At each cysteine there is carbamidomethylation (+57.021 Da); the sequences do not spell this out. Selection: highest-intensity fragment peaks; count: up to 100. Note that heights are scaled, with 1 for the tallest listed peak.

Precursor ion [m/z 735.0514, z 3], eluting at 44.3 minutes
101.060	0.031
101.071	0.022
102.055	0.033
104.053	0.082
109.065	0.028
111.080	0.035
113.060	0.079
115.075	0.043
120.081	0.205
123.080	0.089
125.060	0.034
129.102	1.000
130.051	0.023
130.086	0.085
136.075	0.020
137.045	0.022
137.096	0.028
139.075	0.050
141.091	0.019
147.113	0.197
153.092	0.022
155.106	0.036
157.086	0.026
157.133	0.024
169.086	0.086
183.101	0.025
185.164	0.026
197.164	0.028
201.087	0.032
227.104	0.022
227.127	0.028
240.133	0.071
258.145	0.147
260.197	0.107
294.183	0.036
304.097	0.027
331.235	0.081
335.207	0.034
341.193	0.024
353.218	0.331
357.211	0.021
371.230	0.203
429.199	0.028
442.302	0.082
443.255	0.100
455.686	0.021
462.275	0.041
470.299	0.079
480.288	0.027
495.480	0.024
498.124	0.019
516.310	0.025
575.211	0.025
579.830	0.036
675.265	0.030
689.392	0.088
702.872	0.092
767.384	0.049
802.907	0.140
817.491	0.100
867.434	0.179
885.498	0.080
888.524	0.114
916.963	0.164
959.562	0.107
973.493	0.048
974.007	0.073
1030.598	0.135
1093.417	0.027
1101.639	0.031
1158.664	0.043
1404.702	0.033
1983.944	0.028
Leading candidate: [Acetyl]-SKLVEAEMDGAAAAKQVMALK
P(correct): 99%
Modifications: acetylation on the N-terminus
Intensity explained: 71%
Bond coverage: 18 of 20
Source protein: Outer dense fiber protein 2 (ODF2, Q5BJF6)
Location: 209-229
Observed mass: 2202.132 Da
Peak labels: 101.07 imm. Q | 102.06 a1 | 104.05 imm. M | 129.10 y1-H2O | 130.05 b1 | 130.09 y1-NH3 | 147.11 y1 | 201.09 internal EA | 240.13 b2-H2O | 258.15 b2 | 260.20 y2 | 304.10 internal MDG | 331.24 y3 | 353.22 b3-H2O | 371.23 b3 | 429.20 internal VEAE | 442.30 a4 | 462.28 y4 | 470.30 b4 | 480.29 y9(2+) | 579.83 y12(2+) | 689.39 y6 | 702.87 y14(2+) | 767.38 y15(2+) | 802.91 y16(2+) | 817.49 y7 | 867.43 y17(2+) | 888.52 y8 | 916.96 y18(2+) | 959.56 y9 | 973.49 y19(2+) | 1030.60 y10 | 1101.64 y11 | 1158.66 y12

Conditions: The sample is from Homo sapiens. Sample details: material: ejaculated spermatozoa. The technique used to fragment the peptides was HCD.